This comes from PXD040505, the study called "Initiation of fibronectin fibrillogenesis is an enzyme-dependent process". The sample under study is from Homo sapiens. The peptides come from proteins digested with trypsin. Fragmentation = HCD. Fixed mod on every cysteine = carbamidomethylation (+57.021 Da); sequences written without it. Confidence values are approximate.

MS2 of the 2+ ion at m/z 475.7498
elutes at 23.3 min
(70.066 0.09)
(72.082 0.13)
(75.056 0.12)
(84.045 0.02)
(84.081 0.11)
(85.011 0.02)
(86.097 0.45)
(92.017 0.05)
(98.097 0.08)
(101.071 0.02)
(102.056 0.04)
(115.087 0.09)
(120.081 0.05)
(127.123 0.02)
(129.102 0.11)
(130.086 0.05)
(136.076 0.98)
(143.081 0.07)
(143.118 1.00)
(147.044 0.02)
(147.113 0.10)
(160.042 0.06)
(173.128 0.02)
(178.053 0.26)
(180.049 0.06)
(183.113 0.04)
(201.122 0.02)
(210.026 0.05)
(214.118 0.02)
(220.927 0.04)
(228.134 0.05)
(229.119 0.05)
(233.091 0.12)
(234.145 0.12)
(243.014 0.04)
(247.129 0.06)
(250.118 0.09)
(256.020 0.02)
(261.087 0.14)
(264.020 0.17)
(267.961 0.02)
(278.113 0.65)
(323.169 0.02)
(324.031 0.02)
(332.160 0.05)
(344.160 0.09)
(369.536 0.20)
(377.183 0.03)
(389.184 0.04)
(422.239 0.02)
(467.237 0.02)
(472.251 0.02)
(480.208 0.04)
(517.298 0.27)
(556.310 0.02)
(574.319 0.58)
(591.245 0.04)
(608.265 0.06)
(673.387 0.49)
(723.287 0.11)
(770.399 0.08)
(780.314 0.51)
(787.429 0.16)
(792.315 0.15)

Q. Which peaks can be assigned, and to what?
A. y1 147.113, y2 234.145, y5 517.298, y6 574.319, y7 673.387, y8 787.429, b2 278.113, b3 377.183, y1-18 129.102, y1-17 130.086, y6-18 556.310, y8-17 770.399, b2-17 261.087, a2 250.118, precursor-17(2+) 467.237, int. NV 214.118, imm P 70.066, imm V 72.082, imm K-17 84.081, imm Y 136.076

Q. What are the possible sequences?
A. {"YNVGPSVSK": 0.99}

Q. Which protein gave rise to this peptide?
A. Fibronectin (FN1, P02751), residues 1042 to 1050.

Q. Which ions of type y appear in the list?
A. y1, y2, y5, y6, y7 and y8.